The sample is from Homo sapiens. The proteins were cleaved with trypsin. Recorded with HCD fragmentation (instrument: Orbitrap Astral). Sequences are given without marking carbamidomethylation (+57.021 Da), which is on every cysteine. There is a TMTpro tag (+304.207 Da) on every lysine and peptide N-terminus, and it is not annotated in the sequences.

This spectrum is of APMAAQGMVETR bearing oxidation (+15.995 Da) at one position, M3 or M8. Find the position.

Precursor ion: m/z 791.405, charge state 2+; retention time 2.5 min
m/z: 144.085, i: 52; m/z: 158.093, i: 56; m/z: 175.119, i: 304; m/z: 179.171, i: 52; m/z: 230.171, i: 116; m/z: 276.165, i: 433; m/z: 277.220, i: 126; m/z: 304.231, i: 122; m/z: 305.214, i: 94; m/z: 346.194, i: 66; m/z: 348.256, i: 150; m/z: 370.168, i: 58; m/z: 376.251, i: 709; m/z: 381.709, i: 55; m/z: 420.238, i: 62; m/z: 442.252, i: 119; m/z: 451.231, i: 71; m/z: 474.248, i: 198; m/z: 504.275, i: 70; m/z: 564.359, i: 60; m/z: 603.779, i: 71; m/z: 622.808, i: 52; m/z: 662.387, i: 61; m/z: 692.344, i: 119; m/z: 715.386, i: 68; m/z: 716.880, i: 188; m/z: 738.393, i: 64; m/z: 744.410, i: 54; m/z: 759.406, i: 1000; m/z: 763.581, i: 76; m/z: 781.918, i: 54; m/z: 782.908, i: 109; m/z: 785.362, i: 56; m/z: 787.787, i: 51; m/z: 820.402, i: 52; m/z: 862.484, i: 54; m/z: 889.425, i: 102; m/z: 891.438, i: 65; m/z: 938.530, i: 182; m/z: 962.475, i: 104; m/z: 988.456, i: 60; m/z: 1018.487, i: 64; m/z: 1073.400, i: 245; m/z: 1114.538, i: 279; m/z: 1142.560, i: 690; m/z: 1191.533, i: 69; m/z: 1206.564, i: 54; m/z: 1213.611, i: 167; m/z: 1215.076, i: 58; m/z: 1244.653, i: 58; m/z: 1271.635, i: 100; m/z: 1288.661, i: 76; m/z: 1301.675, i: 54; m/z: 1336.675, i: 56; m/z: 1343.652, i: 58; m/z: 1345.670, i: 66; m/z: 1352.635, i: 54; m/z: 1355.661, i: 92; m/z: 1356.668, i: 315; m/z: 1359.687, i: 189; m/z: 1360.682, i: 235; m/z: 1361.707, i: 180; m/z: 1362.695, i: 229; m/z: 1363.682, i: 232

The site that agrees with y6 at 692.344, y8 at 891.438 and y9 at 962.475 is M3 and not M8. The modification is placed on M3, which gives APM(+15.99)AAQGMVETR.

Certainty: very high, 99%
Identified fragments: [(175.119, "y1 +R"), (276.165, "y2 +T"), (504.275, "y4 +VE"), (692.344, "y6 +GM"), (820.402, "y7 +Q"), (891.438, "y8 +A"), (962.475, "y9 +A"), (1206.564, "y11 +PM(+15.99)"), (603.779, "y11²⁺"), (376.251, "b1 +A"), (158.093, "y1-NH3"), (1142.560, "y11-CH4SO"), (744.410, "b5-H2O"), (348.256, "a1"), (759.406, "prec-CH4SO²⁺"), (305.214, "whole tag")]